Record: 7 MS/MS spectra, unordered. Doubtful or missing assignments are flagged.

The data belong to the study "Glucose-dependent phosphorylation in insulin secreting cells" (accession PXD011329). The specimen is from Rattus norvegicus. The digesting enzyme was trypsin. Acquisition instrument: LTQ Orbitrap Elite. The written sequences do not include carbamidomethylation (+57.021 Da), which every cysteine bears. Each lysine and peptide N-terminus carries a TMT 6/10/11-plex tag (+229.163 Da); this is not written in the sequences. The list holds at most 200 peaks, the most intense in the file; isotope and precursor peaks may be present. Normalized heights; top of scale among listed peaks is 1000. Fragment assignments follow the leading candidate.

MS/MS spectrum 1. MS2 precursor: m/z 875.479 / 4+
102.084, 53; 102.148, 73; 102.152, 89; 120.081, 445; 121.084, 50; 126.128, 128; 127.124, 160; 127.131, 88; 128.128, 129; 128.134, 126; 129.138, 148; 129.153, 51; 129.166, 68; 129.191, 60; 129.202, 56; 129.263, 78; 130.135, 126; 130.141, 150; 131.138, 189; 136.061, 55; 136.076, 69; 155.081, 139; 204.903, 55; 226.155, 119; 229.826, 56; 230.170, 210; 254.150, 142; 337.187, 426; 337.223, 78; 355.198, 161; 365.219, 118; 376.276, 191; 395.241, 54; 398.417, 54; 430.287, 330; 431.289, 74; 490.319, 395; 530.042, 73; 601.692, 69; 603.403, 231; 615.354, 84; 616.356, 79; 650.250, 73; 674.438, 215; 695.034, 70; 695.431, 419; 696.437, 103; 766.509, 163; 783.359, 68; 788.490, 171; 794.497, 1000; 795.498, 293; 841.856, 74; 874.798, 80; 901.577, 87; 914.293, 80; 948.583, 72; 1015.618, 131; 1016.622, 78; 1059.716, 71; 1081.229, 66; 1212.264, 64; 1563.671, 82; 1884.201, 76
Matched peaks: no ion series assigned
Peptide: unassigned

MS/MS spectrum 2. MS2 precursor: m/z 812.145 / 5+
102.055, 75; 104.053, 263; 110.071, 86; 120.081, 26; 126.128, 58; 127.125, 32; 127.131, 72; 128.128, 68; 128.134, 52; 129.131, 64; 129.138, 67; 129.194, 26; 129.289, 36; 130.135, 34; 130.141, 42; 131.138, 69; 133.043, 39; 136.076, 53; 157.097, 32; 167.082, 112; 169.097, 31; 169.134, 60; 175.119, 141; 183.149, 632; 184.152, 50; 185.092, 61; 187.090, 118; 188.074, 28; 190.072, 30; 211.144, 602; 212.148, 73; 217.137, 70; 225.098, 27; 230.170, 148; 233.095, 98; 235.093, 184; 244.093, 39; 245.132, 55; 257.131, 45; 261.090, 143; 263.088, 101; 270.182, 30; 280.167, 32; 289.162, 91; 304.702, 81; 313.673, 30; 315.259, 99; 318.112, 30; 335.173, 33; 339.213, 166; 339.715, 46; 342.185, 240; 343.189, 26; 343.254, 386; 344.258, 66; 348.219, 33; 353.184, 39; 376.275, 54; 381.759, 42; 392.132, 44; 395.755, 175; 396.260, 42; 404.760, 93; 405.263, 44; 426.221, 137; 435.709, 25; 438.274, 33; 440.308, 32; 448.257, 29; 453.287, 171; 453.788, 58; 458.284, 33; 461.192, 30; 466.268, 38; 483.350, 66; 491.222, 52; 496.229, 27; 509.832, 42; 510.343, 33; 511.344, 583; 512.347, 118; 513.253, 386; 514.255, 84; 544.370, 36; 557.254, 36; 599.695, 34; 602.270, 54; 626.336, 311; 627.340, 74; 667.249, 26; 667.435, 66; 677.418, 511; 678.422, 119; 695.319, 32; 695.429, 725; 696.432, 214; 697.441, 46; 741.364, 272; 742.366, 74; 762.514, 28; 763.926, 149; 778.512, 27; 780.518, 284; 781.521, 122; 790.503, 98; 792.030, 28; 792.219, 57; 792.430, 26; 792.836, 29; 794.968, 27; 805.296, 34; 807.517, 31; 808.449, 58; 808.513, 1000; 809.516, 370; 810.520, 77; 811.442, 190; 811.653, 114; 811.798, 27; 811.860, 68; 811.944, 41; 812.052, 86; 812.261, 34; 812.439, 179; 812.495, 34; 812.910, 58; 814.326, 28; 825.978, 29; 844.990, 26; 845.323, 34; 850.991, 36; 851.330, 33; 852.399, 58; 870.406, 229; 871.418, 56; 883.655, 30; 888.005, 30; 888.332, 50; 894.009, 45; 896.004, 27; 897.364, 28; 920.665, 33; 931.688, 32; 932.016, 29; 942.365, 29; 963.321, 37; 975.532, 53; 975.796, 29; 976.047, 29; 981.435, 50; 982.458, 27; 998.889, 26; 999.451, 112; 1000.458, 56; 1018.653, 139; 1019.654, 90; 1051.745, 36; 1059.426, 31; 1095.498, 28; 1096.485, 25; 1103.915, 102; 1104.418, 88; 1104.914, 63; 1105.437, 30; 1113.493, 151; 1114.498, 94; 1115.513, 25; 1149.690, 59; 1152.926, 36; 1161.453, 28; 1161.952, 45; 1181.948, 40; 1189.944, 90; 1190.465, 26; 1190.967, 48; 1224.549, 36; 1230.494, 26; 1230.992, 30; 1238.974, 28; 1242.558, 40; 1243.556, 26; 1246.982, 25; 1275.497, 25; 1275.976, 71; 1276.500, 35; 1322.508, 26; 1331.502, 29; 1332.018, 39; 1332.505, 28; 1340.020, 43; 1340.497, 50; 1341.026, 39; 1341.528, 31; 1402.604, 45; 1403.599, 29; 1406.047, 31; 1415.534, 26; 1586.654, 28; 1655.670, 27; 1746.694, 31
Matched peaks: no ion series assigned
Peptide: no peptide assigned

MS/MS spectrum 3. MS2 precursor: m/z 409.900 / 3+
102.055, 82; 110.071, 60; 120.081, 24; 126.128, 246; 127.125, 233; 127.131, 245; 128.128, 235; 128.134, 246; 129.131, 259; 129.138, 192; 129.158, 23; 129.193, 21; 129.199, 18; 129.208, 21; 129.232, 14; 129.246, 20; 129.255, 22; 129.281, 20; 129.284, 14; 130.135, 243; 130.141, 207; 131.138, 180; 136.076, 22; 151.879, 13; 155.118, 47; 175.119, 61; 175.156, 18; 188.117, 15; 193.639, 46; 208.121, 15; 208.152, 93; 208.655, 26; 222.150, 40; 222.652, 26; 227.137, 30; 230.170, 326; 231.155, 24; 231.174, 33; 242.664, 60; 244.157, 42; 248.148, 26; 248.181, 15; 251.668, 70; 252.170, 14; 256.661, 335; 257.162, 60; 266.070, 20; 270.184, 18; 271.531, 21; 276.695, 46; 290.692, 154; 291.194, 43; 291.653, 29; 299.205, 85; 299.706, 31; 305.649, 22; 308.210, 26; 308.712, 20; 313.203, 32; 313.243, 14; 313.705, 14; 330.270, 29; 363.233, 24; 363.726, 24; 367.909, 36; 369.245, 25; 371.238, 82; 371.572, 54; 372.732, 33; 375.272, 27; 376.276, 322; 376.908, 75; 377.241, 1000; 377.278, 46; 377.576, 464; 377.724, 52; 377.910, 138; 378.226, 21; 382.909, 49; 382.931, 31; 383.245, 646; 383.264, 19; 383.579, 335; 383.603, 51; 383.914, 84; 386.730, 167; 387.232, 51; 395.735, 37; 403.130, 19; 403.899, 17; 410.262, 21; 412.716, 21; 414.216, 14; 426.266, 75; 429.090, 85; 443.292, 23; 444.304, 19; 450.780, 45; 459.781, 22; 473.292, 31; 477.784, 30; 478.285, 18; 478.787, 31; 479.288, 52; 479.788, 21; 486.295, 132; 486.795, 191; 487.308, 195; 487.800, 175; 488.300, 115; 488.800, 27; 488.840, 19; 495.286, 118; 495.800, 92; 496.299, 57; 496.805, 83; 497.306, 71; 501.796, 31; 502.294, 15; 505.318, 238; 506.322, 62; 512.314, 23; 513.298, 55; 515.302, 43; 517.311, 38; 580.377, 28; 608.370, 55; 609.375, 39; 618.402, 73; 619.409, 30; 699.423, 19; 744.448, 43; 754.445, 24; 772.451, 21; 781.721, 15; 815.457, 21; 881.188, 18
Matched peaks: no ion series assigned
Peptide: unknown

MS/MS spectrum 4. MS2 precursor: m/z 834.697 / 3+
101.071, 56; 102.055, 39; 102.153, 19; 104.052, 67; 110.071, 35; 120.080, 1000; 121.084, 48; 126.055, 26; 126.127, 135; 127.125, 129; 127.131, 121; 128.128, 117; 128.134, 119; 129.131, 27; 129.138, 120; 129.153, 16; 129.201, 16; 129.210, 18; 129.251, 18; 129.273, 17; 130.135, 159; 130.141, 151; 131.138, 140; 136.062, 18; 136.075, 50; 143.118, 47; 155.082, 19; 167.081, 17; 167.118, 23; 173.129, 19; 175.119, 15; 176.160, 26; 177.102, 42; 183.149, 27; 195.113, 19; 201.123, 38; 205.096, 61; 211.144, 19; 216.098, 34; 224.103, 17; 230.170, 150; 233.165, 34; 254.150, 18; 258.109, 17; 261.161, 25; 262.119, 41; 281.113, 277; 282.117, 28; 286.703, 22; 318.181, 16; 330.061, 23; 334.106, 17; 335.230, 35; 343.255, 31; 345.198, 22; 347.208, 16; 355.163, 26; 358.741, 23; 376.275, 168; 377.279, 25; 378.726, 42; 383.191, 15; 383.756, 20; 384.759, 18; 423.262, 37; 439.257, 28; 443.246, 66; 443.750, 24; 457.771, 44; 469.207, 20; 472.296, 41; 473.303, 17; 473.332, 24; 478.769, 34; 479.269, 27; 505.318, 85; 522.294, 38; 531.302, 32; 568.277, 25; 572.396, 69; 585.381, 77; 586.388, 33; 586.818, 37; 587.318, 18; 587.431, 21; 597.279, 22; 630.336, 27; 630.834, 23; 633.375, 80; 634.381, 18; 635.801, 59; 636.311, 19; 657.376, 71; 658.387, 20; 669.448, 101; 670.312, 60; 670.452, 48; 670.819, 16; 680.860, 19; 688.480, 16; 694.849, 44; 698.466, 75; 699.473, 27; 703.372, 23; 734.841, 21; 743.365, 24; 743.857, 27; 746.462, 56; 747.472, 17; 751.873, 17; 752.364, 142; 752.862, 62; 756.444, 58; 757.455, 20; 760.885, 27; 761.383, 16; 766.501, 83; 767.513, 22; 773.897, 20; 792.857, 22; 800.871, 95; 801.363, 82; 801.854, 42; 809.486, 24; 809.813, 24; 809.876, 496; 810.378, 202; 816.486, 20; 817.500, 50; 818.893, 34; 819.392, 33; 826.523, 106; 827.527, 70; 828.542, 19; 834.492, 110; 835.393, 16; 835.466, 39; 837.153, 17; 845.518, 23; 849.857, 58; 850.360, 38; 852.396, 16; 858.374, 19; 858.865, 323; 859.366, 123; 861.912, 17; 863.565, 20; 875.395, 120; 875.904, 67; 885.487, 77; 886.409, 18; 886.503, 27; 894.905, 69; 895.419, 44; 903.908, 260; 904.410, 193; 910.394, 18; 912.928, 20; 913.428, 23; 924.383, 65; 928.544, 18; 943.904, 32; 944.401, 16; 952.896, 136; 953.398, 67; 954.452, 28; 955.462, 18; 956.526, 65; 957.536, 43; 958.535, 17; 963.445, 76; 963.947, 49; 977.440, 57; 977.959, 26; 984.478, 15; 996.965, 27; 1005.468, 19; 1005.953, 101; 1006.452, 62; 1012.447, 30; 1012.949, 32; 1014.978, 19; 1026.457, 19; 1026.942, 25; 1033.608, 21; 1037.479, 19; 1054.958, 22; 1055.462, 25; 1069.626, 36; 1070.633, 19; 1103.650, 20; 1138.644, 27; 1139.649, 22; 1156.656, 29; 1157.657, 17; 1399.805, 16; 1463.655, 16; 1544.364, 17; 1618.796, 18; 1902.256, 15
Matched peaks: no ion series assigned
Peptide: not identified

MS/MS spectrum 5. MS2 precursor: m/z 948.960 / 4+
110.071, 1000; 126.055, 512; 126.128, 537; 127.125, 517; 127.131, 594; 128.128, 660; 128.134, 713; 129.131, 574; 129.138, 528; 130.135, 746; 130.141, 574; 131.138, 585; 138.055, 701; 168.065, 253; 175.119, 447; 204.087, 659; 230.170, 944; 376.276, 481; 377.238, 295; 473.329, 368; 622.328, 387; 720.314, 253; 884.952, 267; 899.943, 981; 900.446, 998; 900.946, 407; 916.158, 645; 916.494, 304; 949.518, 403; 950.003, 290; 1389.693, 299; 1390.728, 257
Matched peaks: no ion series assigned
Peptide: unidentified

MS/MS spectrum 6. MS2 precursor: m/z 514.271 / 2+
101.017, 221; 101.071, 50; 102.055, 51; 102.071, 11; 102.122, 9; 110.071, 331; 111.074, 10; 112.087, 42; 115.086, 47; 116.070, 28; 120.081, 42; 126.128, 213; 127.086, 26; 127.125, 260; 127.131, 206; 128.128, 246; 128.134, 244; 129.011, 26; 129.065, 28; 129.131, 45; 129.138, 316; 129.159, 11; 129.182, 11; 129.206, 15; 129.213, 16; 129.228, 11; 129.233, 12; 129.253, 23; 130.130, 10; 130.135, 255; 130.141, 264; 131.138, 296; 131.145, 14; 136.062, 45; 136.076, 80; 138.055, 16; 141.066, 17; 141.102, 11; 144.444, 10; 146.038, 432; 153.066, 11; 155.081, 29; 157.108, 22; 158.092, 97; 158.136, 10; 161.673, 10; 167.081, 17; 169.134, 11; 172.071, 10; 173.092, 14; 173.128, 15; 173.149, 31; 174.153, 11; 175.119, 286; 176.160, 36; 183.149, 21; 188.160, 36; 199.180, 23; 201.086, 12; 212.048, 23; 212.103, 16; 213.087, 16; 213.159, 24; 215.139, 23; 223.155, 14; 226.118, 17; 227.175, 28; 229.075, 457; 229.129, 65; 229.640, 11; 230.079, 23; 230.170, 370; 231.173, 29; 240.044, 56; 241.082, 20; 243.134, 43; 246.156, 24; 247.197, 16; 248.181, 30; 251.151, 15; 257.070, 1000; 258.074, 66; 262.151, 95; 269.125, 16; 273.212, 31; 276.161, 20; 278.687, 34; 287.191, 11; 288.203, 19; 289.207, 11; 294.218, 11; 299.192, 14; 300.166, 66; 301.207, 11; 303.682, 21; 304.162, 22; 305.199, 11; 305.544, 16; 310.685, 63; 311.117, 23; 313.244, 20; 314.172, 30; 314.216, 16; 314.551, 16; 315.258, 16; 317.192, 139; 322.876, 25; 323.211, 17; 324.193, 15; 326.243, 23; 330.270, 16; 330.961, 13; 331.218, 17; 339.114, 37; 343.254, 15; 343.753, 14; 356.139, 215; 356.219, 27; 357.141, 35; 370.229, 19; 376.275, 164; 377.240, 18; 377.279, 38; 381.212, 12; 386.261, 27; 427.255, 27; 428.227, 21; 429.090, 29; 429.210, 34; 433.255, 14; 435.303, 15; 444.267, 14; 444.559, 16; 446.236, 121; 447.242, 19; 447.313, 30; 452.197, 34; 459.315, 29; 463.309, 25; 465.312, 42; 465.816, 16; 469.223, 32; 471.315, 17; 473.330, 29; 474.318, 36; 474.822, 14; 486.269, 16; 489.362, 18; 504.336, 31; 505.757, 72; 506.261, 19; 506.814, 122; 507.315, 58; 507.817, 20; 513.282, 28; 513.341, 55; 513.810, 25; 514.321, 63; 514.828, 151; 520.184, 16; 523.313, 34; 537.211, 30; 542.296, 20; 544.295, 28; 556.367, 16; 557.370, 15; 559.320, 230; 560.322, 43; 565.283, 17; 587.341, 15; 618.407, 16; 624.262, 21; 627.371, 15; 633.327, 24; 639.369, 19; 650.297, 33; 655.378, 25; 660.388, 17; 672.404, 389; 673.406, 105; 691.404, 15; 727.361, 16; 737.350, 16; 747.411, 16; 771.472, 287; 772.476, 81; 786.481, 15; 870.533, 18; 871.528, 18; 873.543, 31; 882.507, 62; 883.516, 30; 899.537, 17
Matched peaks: no ion series assigned
Peptide: unassigned

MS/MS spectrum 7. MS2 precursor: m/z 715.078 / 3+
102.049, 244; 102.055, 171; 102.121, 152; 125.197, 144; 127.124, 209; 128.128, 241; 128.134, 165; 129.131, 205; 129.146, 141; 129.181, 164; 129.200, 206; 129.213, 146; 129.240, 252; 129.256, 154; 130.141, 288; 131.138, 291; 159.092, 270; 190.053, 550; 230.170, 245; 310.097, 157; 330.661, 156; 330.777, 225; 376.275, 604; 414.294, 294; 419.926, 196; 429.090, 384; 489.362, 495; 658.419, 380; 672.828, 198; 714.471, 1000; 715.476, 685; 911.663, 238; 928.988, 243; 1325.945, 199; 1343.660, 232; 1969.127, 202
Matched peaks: no ion series assigned
Peptide: not identified